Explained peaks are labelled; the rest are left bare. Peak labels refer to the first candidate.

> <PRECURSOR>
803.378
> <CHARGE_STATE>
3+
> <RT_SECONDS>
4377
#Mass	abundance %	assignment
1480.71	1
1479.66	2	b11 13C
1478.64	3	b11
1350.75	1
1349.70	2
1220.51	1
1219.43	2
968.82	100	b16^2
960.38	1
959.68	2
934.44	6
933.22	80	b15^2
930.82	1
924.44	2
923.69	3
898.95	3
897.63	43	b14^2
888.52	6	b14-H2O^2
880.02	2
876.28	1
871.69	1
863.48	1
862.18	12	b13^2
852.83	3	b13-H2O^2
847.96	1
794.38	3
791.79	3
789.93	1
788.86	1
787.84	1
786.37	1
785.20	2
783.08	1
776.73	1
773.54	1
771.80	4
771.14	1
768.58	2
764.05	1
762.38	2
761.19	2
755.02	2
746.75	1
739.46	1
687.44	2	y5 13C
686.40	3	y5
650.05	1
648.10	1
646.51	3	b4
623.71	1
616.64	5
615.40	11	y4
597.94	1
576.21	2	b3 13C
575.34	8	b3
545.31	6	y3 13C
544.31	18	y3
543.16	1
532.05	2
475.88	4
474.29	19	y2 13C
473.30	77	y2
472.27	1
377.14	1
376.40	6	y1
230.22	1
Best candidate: (tmt)-M(ox)VVADDDNDEEDEAAAPK(tmt)
Confidence: 0.99
Other candidates: none in contention
Chemical formula: C93[13C]8H160N22[15N]2O41S | Explained intensity: 83% | Backbone bonds with an ion: 8 of 17 | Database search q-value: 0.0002 | Protein: Uncharacterized protein (PAPYR_11318, A0ABQ8U5T1) | Location: 199-216 | Protein's organism: Paratrimastix pyriformis | Neutral mass: 2407.112 Da | Order not shown by the fragments: M1-V3, D5-E11, D12-E13

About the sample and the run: The sample was taken from Paratrimastix pyriformis. The sample: material: cells; tmt channels: differential centrifugation subcellular fractions (LOPIT). The digestion used trypsin. Recorded with CID fragmentation (instrument: Orbitrap Fusion). Fragment tolerance: 0.5 m/z.